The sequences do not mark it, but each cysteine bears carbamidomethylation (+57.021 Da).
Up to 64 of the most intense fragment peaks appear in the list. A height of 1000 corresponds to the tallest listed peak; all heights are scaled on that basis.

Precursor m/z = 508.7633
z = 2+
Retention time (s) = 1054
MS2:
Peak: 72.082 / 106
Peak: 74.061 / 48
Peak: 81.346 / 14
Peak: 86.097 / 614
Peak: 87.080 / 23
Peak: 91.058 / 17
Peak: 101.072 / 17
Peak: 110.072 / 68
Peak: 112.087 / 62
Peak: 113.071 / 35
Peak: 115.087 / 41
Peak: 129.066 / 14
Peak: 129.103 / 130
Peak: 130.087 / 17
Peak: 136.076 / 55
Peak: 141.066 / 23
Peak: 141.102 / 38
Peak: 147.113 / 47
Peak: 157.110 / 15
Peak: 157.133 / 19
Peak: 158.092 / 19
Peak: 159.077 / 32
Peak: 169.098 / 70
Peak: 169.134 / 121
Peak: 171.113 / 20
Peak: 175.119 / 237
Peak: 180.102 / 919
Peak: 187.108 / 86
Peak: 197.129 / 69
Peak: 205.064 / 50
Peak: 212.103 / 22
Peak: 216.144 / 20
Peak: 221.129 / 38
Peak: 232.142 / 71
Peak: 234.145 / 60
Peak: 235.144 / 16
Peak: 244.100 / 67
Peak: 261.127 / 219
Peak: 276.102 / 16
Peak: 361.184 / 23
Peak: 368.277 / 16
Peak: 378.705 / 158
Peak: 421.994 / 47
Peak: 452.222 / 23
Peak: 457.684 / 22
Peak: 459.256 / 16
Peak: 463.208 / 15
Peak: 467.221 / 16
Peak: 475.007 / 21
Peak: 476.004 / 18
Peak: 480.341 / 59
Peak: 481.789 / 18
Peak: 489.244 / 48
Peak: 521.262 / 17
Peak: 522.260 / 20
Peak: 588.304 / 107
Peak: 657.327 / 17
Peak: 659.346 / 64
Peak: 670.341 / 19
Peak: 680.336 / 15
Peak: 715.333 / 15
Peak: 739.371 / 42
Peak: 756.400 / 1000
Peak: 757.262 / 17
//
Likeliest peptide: IM(ox)PAVQEGR
Conf.: near certain, 99%
Formula: C42H73N13O14S
Calculated monoisotopic mass: 1015.5121 Da
Matched intensity: 56%
Cleavages seen: 8 of 8
Protein's organism: Frankia alni
Stretches of unproven order: none
Peaks accounted for:
756.400,y7
86.097,imm L/I
175.119,y1
261.127,b2
378.705,y7++
588.304,y5
72.082,imm V
232.142,y2
169.098,PA internal
197.129,b2-CH4SO
659.346,y6
112.087,imm R-NH3
489.244,y4
739.371,y7-NH3
141.102,PA-CO internal
452.222,y8++
361.184,y3
171.113,AV internal
158.092,y1-NH3
101.072,imm Q
157.110,y1-H2O

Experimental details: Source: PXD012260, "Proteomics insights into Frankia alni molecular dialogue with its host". Sampled organism(s): Frankia alni ACN14a. Digested with trypsin. The instrument was Q Exactive.